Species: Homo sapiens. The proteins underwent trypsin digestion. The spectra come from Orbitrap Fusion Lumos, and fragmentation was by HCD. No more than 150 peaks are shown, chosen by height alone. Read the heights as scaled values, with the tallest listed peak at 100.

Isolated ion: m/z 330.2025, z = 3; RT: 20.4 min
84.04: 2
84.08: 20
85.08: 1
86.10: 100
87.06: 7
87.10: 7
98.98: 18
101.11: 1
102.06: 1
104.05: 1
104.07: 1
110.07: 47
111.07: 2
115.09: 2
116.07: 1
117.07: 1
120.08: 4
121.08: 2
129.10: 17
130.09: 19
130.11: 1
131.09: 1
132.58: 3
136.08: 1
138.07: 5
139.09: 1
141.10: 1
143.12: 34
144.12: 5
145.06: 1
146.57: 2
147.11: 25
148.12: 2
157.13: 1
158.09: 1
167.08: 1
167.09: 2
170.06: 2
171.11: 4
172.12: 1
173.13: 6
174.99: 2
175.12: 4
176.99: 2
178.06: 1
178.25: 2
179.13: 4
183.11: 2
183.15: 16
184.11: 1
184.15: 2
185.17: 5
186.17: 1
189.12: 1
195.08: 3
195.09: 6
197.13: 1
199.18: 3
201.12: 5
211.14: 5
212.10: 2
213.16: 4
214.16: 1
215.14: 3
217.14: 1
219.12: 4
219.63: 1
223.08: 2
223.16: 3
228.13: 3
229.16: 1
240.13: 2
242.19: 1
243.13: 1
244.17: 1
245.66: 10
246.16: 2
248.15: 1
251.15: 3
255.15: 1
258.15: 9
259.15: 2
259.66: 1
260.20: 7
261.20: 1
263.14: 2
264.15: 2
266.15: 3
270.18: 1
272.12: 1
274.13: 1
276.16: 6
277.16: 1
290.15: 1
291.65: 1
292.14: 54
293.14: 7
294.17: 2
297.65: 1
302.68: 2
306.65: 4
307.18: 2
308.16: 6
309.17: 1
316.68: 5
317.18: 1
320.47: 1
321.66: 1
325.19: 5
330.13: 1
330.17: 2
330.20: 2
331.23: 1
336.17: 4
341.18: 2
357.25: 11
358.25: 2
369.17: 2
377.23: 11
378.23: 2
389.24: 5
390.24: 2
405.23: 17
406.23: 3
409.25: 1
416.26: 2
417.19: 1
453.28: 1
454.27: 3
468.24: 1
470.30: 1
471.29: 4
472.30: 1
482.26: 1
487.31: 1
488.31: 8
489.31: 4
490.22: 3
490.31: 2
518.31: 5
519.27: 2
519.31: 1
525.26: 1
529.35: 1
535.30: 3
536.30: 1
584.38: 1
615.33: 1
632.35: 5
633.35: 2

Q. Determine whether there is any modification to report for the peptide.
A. Modifications to report: none.

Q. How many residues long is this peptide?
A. A total of 9 residues.

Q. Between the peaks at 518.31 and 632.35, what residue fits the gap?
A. Subtraction gives 114.04, which matches the residue mass of asparagine (N) (114.04).

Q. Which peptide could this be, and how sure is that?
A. PGHIINPIK - 99%

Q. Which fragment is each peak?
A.
y1 147.11
y2 260.20
y3 357.25
y3 2+ 179.13
y4 471.29
y5 584.38
b3 292.14
b3 2+ 146.57
b4 405.23
b5 518.31
b5 2+ 259.66
b6 632.35
b6 2+ 316.68
y1-H2O 129.10
y1-NH3 130.09
y2-H2O 242.19
y4-H2O 453.28
y4-NH3 454.27
b3-H2O 274.13
b6-NH3 615.33
a3 264.15
a4 377.23
a5 490.31
int GH-CO 167.09
int PI-CO 183.15
int NP-CO 184.11
int GH 195.09
int PI 211.14
int NP 212.10
int HI-CO 223.16
int IN 228.13
int HI 251.15
int INP 325.19
imm(K-NH3) 84.08
imm(L/I) 86.10
imm(N) 87.06
imm(K) 101.11
imm(H) 110.07
imm(K-NH3) 13C 85.08
imm(L/I) 13C 87.10
imm(H) 13C 111.07
y1-H2O 13C 130.11
y1-NH3 13C 131.09
y1 13C 148.12
int PI-CO 13C 184.15
y2 13C 261.20
b3 13C 293.14
b6 2+ 13C 317.18
y3 13C 358.25
a4 13C 378.23
b4 13C 406.23
y4 13C 472.30
b5 13C 519.31
b6 13C 633.35

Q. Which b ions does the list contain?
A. b3, b4, b5 and b6.